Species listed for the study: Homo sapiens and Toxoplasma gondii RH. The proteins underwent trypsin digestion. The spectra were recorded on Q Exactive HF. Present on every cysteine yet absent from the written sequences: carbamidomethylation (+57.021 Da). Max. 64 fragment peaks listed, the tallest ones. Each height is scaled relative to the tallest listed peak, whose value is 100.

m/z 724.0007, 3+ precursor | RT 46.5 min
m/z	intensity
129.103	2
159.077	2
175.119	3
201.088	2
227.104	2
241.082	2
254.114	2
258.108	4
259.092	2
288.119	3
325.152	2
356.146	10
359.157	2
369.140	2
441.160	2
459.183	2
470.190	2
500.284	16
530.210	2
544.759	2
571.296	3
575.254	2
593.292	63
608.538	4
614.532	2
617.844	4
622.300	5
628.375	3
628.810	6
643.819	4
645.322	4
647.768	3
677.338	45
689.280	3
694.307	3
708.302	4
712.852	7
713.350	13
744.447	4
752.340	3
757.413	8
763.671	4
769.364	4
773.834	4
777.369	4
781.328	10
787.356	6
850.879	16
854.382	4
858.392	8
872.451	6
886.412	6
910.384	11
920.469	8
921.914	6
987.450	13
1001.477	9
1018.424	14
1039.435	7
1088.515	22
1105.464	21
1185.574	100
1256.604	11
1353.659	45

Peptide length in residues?
Length: 20 residues.

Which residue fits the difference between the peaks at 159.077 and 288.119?
Taking the difference yields 129.042, in agreement with glutamate (E), residue mass 129.043.

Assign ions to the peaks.
y1 +R = 175.119, y4 +PVE = 500.284, y5 +K = 628.375, y6 +E = 757.413, y7 +D = 872.451, y8 +E = 1001.477, y9 +S = 1088.515, y9 2+ = 544.759, y10 +P = 1185.574, y10 2+ = 593.292, y11 +A = 1256.604, y11 2+ = 628.810, y12 +P = 1353.659, y12 2+ = 677.338, y13 2+ +A = 712.852, y14 2+ +E = 777.369, b2 +TG = 159.077, b3 +E = 288.119, b4 +A = 359.157, b5-H2O = 470.190, int. EA = 201.088, int. EE-H2O = 241.082, int. GEA = 258.108, int. EE = 259.092, y13 2+ isotope = 713.350

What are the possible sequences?
TGEAEEEAPAPSEDEKPVER (confidence 0.99)

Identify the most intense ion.
mz=1185.574; ion=y10; description=the last 10 residues (PSEDEKPVER), charge 1+

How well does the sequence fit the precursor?
The deviation from the calculated m/z of 723.9976 is +4.3 ppm.

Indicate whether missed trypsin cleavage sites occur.
The peptide contains none.

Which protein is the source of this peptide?
Uncharacterized protein (BN1205_079060, A0A125YSZ3, Toxoplasma gondii), residues 1968 to 1987.